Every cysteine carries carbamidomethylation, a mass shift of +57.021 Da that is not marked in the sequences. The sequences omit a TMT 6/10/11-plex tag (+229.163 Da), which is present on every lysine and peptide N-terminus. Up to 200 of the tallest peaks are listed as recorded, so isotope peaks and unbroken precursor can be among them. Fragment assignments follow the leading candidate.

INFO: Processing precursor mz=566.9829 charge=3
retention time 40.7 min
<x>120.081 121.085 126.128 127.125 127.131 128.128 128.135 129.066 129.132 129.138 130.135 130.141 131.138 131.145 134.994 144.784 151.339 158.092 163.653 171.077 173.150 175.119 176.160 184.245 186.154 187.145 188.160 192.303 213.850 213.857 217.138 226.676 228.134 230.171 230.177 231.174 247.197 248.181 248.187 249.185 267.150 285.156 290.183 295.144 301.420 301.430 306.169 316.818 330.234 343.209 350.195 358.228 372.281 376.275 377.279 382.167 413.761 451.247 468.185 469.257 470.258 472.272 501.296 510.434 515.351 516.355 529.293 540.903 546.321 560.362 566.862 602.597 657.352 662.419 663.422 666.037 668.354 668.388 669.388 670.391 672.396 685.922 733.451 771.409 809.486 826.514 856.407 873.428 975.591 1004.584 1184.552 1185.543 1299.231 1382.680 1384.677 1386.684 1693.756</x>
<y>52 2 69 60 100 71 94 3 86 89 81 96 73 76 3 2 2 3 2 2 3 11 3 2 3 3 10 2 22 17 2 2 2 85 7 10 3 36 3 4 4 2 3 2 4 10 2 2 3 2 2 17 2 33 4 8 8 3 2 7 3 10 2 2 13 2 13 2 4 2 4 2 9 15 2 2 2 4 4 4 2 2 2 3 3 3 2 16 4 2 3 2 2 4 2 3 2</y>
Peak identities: 376.275 = y1 +K | 826.514 = y4 +FFR | 413.761 = y4++ | 358.228 = b1 +Q | 472.272 = b2 +N | 529.293 = b3 +G | 657.352 = b4 +Q | 873.428 = b6 +TD | 515.351 = y2-NH3 | 662.419 = y3-NH3 | 809.486 = y4-NH3 | 856.407 = b6-NH3 | 330.234 = a1 | 501.296 = a3 | 451.247 = FFR internal | 120.081 = immonium F | 230.171 = cleaved tag | 126.128 = reporter | 127.125 = reporter | 127.131 = reporter | 128.128 = reporter | 128.135 = reporter | 129.132 = reporter | 129.138 = reporter | 130.135 = reporter | 130.141 = reporter | 131.138 = reporter | 131.145 = reporter | 121.085 = immonium F isotope | 231.174 = cleaved tag isotope | 377.279 = y1 isotope | 516.355 = y2-NH3 isotope | 663.422 = y3-NH3 isotope
Candidate sequences: {"QNGQTDFFRK": "99%"}
PTMs: only the fixed ones
Explained intensity: 82%
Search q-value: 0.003
Protein match: Tenascin-R (Tnr, Q8BYI9)
Species: Mus musculus
Observed mass: 1697.927 Da

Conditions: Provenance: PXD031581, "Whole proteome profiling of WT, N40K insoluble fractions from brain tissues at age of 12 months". The sample originates from Mus musculus. Sample details: run type: fraction series; material: hippocampus; time: 12 months of age; extract: RIPA-insoluble fraction (8 M urea, 2% SDS); tmt mix: wild type and N40K transgenic; fraction: 15. Digestion of the proteins employed trypsin. These are HCD spectra acquired on Q Exactive HF.